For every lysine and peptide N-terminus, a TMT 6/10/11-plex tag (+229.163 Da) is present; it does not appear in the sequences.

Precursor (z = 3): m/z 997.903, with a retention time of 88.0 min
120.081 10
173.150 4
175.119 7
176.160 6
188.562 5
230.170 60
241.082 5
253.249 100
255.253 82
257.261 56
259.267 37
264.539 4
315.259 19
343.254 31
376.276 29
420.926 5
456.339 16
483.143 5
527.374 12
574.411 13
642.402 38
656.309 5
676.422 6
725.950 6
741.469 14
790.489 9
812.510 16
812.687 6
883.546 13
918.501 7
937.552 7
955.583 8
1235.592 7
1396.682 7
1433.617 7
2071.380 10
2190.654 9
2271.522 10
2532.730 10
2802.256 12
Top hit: LLADVAAAVDEEDVGKFTDVVK (confidence 99%)
Mods: only the fixed ones
Molecular formula: C126[13C]12H226N27[15N]3O42
Bonds covered: 13 of 21
Protein's organism: Pisum sativum
Labelled peaks: 376.276 (y1), 574.411 (y3), 790.489 (y5), 937.552 (y6), 676.422 (y8²⁺), 725.950 (y9²⁺), 343.254 (b1), 456.339 (b2), 527.374 (b3), 642.402 (b4), 741.469 (b5), 812.510 (b6), 883.546 (b7), 315.259 (a1), 120.081 (imm(F)), 230.170 (intact tag)

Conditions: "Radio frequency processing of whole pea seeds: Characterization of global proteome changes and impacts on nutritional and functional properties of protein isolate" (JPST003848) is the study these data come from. Sample organism: Lathyrus oleraceus subsp. oleraceus. Recorded for this sample: material: seed protein isolate. Digestion: trypsin. What were the spectra measured on? Q Exactive.